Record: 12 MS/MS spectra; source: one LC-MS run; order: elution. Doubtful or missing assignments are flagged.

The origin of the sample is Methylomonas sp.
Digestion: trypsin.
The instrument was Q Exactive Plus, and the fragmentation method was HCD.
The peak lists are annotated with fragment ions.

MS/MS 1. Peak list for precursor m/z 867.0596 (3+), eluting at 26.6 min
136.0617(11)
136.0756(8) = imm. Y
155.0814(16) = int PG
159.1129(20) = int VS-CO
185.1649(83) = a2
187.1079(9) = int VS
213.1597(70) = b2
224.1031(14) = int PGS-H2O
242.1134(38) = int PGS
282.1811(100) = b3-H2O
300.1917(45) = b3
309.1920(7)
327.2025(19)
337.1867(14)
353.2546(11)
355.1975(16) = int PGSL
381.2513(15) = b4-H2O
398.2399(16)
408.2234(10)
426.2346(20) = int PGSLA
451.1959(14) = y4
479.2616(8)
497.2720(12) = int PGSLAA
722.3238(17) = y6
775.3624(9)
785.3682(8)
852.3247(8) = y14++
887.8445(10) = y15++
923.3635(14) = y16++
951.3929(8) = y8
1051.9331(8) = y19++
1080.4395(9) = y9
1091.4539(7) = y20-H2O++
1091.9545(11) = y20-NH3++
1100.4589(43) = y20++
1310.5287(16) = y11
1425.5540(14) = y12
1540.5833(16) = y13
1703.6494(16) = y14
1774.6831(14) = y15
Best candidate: LVSVPGSLAAYDDTEENDRDGSC(cam)K isolated at M+1
Probability correct: 99%

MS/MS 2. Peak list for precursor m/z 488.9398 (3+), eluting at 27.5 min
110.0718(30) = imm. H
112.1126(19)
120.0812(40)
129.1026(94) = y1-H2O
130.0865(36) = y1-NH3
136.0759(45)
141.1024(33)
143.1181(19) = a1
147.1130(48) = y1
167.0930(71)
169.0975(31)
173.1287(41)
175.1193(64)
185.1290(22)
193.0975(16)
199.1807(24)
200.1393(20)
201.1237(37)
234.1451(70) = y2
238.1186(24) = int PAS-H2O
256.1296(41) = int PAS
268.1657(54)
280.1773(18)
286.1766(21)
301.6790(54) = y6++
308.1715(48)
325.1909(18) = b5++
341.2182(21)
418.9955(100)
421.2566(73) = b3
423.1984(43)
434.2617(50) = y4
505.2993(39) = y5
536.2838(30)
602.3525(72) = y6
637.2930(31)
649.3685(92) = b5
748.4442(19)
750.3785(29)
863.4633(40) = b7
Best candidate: (cam)-IIHIDVDPASISK
Probability correct: 50%
Other candidates: IIH(cam)IDVDPASISK (20%)
The fragments leave the site open.

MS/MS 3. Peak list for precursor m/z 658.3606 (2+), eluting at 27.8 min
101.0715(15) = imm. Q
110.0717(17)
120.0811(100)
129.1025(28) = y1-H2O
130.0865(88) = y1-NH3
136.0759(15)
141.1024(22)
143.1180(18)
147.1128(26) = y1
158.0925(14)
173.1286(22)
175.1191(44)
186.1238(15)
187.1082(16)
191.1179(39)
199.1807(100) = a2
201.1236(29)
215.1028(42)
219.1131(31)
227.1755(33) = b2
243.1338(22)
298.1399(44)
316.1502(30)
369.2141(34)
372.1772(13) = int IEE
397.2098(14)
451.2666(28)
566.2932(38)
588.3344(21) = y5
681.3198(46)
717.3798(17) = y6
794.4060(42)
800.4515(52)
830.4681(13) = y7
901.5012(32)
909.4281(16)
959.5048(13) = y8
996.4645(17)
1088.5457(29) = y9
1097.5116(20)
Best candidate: IIEELEAEQLK isolated at M+1
Probability correct: 99%

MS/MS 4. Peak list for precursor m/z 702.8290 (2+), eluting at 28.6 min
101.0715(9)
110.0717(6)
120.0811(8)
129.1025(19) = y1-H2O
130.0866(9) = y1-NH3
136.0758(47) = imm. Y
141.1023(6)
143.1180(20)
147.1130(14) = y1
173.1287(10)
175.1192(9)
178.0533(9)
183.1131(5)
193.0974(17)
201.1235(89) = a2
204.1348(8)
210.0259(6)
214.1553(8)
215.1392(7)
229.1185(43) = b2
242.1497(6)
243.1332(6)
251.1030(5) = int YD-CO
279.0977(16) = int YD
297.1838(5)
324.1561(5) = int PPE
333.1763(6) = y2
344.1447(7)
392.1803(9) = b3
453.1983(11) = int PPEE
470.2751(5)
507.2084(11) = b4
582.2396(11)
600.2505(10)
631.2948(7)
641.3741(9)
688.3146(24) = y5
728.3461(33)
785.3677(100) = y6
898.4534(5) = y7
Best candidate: DLYDLPPEEE(cam)K
Probability correct: 70%

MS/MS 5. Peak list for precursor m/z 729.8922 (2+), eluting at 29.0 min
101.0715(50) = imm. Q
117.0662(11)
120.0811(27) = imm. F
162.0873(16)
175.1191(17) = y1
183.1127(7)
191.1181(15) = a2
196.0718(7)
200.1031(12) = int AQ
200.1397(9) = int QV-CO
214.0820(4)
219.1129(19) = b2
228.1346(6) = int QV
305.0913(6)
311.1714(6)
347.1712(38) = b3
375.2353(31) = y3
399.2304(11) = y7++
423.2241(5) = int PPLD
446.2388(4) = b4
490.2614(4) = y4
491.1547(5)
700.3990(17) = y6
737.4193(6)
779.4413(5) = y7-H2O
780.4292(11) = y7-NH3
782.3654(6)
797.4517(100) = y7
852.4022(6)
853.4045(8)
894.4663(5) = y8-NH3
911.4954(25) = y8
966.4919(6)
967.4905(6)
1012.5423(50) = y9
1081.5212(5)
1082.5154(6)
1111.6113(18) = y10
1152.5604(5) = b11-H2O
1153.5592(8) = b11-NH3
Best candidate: FAQVTNPPLDSLR isolated at M+1
Probability correct: 99%

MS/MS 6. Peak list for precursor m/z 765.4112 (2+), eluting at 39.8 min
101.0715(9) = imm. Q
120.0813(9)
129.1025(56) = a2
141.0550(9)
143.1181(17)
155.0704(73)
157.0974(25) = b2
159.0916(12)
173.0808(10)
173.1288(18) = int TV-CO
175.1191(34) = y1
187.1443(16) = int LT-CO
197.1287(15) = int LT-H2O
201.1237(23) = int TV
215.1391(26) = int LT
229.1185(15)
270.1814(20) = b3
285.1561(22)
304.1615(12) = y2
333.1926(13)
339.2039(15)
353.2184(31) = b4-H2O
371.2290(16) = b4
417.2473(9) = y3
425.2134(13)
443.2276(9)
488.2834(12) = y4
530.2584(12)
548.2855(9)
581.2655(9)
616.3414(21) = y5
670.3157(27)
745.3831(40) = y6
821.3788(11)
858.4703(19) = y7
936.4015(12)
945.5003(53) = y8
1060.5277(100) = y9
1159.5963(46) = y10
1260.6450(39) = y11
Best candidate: GVLTVDSIEQAIER
Probability correct: 99%

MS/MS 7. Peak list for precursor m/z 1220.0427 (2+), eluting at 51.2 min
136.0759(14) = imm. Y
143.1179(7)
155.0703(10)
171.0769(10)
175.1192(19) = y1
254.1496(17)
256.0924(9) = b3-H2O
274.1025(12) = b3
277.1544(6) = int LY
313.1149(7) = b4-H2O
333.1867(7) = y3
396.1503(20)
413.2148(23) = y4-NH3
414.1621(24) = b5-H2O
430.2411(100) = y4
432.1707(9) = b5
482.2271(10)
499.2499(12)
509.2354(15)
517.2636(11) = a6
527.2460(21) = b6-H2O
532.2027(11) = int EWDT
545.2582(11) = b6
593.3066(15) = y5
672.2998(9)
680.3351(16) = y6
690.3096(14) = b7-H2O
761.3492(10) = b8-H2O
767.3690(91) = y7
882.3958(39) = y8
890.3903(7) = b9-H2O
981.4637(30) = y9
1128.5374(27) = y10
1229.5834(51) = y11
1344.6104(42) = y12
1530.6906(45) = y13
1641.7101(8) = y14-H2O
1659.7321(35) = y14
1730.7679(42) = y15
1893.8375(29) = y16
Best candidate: GDTGTLYAEWDTFVDSSYPGTR isolated at M+1
Probability correct: 99%

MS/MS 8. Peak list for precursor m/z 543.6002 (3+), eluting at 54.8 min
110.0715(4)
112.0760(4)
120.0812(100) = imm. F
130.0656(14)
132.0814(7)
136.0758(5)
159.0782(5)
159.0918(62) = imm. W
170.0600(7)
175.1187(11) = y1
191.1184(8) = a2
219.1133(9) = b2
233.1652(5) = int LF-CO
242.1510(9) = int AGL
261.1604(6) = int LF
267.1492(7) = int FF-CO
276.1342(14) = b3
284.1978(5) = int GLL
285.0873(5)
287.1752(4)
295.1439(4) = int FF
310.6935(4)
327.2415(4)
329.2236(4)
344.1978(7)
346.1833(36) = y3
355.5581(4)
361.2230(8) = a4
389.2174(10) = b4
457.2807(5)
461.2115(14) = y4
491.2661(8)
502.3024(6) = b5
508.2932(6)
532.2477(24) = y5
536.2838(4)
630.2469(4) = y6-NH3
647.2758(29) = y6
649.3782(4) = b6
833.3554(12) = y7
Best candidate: FAGLLFFWDAN(deam)GNR
Probability correct: 99%

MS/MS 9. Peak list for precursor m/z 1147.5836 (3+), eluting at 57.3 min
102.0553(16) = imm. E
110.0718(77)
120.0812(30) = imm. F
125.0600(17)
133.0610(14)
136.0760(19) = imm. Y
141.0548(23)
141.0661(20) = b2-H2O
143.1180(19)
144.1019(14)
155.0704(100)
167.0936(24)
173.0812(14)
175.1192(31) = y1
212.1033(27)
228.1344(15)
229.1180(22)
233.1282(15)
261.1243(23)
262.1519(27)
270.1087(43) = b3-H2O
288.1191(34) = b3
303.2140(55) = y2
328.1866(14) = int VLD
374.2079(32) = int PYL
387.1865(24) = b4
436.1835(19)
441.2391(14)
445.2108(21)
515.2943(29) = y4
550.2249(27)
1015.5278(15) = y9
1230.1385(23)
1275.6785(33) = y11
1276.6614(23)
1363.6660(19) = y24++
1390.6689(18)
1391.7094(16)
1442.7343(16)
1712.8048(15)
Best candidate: GTEVLDVPYLLATQIDSYAN(deam)FLQSGVEPDKR isolated at M+1
Probability correct: 70%
Other candidates: GTEVLDVPYLLATQ(deam)IDSYANFLQSGVEPDKR isolated at M+1 (10%); GTEVLDVPYLLATQIDSYANFLQSGVEPDKR isolated at M+2 (5%)
Either deamidation, or the instrument picked a heavier isotope.

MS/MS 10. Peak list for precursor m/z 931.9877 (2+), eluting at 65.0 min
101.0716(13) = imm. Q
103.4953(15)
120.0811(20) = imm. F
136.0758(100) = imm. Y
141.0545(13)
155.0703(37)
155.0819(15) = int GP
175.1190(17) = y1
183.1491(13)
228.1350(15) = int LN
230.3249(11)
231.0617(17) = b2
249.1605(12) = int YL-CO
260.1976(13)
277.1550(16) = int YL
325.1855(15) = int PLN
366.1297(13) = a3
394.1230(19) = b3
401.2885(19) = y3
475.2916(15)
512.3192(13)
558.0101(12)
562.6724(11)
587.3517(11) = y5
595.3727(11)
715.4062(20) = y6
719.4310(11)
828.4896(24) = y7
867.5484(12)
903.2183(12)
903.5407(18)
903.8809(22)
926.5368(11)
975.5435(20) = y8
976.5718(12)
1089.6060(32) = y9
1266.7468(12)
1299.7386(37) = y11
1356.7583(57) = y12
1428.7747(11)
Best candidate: N(deam)DYLGPLNFLQADLLR
Probability correct: 90%

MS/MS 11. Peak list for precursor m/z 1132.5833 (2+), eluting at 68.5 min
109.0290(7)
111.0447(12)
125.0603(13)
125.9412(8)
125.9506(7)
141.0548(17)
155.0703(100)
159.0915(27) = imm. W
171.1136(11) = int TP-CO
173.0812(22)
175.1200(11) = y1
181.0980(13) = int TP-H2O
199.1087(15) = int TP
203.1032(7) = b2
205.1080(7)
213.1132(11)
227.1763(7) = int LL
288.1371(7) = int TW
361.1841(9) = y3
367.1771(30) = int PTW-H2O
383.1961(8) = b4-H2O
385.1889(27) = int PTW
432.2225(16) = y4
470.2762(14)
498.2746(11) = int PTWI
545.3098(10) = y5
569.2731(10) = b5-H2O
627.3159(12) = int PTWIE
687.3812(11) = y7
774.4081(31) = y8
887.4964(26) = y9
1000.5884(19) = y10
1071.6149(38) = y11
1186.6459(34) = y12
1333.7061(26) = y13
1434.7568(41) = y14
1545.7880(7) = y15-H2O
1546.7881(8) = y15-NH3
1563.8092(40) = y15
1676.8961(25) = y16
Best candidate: TTPTWIETFDALLSAAIAGER isolated at M+1
Probability correct: 99%

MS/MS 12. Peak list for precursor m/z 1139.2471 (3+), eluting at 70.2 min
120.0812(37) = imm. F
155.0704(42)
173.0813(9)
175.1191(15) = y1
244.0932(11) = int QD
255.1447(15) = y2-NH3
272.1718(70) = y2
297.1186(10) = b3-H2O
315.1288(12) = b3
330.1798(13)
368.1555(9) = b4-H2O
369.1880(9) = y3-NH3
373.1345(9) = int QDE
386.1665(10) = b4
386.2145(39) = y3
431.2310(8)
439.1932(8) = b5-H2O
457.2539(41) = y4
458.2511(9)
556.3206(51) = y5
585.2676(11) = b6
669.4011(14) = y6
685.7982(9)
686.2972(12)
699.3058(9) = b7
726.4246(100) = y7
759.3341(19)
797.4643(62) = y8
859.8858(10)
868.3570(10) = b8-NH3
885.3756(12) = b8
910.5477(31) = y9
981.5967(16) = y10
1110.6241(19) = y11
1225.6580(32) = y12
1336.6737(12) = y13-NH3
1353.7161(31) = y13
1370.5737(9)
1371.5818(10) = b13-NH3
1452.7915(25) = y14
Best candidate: EANAAQNWSDSLTFLSLLVQDEALAGIVANPR isolated at M+2
Probability correct: 70%
Other candidates: EANAAQN(deam)WSDSLTFLSLLVQDEALAGIVANPR isolated at M+1 (25%)
Either deamidation, or the instrument picked a heavier isotope.